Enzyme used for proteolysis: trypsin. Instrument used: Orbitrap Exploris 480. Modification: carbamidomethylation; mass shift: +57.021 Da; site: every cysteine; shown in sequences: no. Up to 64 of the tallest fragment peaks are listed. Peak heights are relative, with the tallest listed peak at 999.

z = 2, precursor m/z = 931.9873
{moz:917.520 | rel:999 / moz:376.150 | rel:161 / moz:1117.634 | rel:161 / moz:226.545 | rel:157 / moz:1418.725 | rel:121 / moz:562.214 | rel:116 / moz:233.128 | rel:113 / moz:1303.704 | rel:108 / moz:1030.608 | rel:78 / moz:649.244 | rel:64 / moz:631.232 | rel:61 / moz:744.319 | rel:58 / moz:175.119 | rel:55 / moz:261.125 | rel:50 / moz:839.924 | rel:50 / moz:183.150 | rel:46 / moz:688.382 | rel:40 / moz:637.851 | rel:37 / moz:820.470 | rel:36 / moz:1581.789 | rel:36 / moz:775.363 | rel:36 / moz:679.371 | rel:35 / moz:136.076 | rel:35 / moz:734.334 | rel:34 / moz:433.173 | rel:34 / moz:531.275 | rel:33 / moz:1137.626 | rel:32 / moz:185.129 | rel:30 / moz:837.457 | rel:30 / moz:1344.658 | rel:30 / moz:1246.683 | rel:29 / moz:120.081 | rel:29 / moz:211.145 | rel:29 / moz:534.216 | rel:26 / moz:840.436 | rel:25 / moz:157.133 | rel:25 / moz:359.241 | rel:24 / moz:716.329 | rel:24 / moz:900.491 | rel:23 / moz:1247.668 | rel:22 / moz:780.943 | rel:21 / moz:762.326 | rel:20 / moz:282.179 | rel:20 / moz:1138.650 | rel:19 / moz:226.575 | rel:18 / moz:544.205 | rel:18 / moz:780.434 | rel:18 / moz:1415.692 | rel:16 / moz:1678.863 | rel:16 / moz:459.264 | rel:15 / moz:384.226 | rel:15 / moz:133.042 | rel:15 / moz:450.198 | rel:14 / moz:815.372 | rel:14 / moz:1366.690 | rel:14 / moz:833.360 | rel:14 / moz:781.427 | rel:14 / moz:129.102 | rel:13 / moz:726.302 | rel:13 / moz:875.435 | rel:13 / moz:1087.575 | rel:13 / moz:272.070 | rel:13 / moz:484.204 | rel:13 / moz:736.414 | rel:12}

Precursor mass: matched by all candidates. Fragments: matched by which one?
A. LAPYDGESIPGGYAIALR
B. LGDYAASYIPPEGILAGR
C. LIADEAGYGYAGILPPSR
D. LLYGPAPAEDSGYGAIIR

A. Matched b and y ion counts: 17 for A, 2 for B, 2 for C and 2 for D.

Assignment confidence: confident, 99%
Explained peaks:
- 136.076: Y immonium
- 157.133: a2
- 175.119: y1
- 183.150: internal-IP-CO
- 185.129: b2
- 211.145: internal-IP
- 233.128: internal-PY-CO
- 261.125: internal-PY
- 282.179: b3
- 359.241: y3
- 376.150: internal-PYD
- 433.173: internal-PYDG
- 459.264: y9^2+
- 562.214: internal-PYDGE
- 649.244: internal-PYDGES
- 815.372: b8-H2O
- 820.470: y8
- 833.360: b8
- 839.924: y16^2+
- 875.435: y17^2+
- 900.491: y9-NH3
- 917.520: y9
- 1030.608: y10
- 1117.634: y11
- 1246.683: y12
- 1303.704: y13
- 1418.725: y14
- 1581.789: y15
- 1678.863: y16